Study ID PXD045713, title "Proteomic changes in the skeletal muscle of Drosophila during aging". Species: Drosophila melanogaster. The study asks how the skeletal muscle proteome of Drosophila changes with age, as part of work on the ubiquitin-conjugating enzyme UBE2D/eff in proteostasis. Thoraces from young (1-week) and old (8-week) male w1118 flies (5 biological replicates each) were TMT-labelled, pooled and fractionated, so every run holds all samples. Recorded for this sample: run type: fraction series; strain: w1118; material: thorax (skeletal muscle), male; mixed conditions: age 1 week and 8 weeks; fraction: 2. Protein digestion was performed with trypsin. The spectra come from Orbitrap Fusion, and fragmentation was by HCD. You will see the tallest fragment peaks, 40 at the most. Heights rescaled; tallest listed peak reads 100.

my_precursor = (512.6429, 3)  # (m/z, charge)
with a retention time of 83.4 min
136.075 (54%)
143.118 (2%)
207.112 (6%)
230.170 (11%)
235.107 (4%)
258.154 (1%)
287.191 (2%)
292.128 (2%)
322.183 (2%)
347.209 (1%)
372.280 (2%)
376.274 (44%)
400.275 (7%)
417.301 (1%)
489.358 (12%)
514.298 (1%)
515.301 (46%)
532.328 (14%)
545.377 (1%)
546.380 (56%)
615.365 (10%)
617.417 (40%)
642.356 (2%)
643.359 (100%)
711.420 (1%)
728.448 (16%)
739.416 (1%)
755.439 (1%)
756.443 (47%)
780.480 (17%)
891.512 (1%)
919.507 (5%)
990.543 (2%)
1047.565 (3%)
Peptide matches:
1) [TMT6plex]-GLDQIYAGIK[TMT6plex], near certain
Molecular formula: C65[13C]8H120N14[15N]2O19
Monoisotopic mass: 1534.9125 Da
Error: -3.6 ppm
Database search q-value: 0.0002
Fragment assignments: 136.075 (imm(Y)), 207.112 (YA-CO internal), 230.170 (intact tag), 235.107 (YA internal), 287.191 (b1), 292.128 (YAG internal), 372.280 (a2), 376.274 (y1), 400.275 (b2), 489.358 (y2), 515.301 (b3), 546.380 (y3), 615.365 (a4), 617.417 (y4), 643.359 (b4), 728.448 (a5), 739.416 (b5-NH3), 756.443 (b5), 780.480 (y5), 891.512 (a6), 919.507 (b6), 990.543 (b7), 1047.565 (b8)